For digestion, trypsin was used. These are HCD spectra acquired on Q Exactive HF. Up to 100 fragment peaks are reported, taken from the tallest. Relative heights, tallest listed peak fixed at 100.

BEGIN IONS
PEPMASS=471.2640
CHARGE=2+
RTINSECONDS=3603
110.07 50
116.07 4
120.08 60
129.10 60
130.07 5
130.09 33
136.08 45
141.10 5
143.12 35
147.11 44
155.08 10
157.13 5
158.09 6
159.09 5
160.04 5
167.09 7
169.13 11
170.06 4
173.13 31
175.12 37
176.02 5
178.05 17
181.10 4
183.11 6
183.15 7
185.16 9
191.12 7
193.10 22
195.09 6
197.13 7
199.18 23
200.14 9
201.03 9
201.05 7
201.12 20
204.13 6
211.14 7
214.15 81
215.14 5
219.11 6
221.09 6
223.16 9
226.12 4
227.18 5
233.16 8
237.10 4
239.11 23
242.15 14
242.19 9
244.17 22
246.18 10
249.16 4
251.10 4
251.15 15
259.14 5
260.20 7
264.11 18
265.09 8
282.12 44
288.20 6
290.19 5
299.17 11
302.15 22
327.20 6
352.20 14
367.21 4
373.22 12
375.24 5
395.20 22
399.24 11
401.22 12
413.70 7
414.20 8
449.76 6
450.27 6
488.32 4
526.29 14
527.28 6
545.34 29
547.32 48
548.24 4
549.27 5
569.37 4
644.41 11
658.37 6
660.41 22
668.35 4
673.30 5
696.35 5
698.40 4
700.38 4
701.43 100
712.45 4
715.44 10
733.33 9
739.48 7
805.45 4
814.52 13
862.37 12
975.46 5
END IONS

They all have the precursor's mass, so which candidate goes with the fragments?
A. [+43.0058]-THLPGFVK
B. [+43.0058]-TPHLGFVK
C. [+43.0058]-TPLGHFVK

[+43.0058]-THLPGFVK, option A. The b and y ion matches total 9 for A, 6 for B and 5 for C.

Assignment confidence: 0.85
Assigned peaks:
- y1 +K, 147.11
- y2 +V, 246.18
- y4 +GF, 450.27
- y5 +P, 547.32
- y6 +L, 660.41
- y7^2 +H, 399.24
- b2 +[+43.0058]-TH, 282.12
- b3 +L, 395.20
- b6 +PGF, 696.35
- y1-18, 129.10
- y1-17, 130.09
- y3-18, 375.24
- b2-18, 264.11
- a3, 367.21
- a6, 668.35
- PGF internal, 302.15
- PGFV internal, 401.22
- imm(H), 110.07
- imm(F), 120.08